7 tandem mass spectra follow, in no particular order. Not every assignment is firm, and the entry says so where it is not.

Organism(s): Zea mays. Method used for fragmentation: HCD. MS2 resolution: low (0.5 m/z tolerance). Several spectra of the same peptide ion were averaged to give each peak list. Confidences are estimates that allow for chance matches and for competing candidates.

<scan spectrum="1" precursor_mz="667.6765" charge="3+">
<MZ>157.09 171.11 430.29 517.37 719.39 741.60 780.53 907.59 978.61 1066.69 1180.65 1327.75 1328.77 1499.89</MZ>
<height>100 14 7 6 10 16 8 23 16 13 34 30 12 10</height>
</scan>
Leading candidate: TMVGIATFDSAIHFYSLK, probability 0.90
Intensity explained: 52%
Peak annotations:
741.60	y13-H2O^2
907.59	y7
978.61	y8
1066.69	a11
1180.65	y10
1327.75	y11
1328.77	y11 isotope
1499.89	y13

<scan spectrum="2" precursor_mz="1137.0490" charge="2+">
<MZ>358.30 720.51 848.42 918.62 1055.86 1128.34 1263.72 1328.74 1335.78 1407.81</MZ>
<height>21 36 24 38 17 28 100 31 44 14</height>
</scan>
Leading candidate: VLGTFGYHAPEYAM(ox)TGQLSSK, probability 0.60
Peak annotations:
720.51	y7
918.62	a9
1128.34	parent-H2O^2
1335.78	b12

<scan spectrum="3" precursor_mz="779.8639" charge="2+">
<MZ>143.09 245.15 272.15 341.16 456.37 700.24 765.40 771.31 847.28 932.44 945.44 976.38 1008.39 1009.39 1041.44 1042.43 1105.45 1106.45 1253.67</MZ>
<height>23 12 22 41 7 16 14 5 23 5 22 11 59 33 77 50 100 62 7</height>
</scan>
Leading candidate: VAAPDPPFTEDM(ox)PR, probability 0.90
Intensity explained: 52%
Peak annotations:
143.09	a2
272.15	y2
456.37	y7^2
1008.39	y8
1009.39	y8 isotope
1105.45	y9
1106.45	y9 isotope

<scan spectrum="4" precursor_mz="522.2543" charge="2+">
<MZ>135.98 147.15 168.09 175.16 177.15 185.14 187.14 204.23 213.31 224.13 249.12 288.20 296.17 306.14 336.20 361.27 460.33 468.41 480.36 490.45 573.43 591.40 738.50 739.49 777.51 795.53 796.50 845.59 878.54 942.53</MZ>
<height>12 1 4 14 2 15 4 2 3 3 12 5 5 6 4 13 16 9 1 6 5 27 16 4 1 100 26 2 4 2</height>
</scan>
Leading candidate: TM(ox)GFMVSVR, probability 0.99
Intensity explained: 78%
Peak annotations:
175.16	y1
249.12	b2
288.20	b3-H2O
296.17	y5^2
306.14	b3
361.27	y3
460.33	y4
573.43	y5-H2O
591.40	y5
738.50	y6
739.49	y6 isotope
777.51	y7-H2O
795.53	y7
796.50	y7 isotope
942.53	y8

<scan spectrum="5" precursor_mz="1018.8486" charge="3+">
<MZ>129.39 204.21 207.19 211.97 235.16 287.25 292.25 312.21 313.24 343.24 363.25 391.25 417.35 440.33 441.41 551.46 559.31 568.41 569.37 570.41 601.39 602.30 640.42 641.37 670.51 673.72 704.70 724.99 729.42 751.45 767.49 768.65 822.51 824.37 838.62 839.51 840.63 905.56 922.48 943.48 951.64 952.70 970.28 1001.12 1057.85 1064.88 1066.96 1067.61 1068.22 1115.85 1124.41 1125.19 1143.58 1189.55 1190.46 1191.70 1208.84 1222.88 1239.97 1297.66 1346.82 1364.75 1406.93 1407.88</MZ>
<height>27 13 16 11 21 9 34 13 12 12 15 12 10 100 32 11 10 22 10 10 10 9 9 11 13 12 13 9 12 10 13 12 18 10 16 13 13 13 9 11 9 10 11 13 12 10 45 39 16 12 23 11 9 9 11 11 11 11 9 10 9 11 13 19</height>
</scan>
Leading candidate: SFGVANTMNPNENASIAQQQ(deam)LAQAKPPVK, probability 0.30; else SFGVANTMNPNENASIAQQQLAQ(deam)AKPPVK, probability 0.30; else SFGVANTMNPNENASIAQQ(deam)QLAQAKPPVK, probability 0.20; else SFGVANTMNPNEN(deam)ASIAQQQLAQAKPPVK, probability 0.05
The fragments leave the site open.
Peak annotations for the leading candidate:
207.19	a2
235.16	b2
292.25	b3
343.24	y3
363.25	a4
391.25	b4
440.33	y4
441.41	y4 isotope
559.31	b6-NH3
568.41	y5
569.37	y5 isotope
767.49	y7
824.37	b16^2
838.62	y8
922.48	b9
951.64	y9
952.70	y18-H2O^2
1066.96	y20^2
1124.41	y21^2
1189.55	y22^2
1208.84	b23^2 or y11
1407.88	y13

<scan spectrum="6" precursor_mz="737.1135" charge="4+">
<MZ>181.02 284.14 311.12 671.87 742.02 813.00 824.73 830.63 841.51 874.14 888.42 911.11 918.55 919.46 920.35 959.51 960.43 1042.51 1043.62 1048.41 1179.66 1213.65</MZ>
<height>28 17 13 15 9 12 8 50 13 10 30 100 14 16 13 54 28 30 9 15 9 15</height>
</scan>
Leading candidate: SQIQTFLDHHGGPGVQHM(ox)ALASDDVLR, probability 0.90
Intensity explained: 73%
Peak annotations:
311.12	b3-H2O
671.87	y19^3
813.00	y15^2
830.63	y23^3
841.51	y16^2
888.42	y8
911.11	y25^3
959.51	y9
960.43	y9 isotope
1042.51	a9
1179.66	a10
1213.65	b23-H2O^2

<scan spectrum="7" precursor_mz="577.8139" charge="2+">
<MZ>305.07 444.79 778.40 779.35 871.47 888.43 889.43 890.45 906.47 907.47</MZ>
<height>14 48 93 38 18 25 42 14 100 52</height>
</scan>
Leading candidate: TFQTELIFR, probability 0.90
Intensity explained: 73%
Peak annotations:
305.07	y2-NH3
778.40	y6
779.35	y6 isotope
888.43	y7-H2O
906.47	y7
907.47	y7 isotope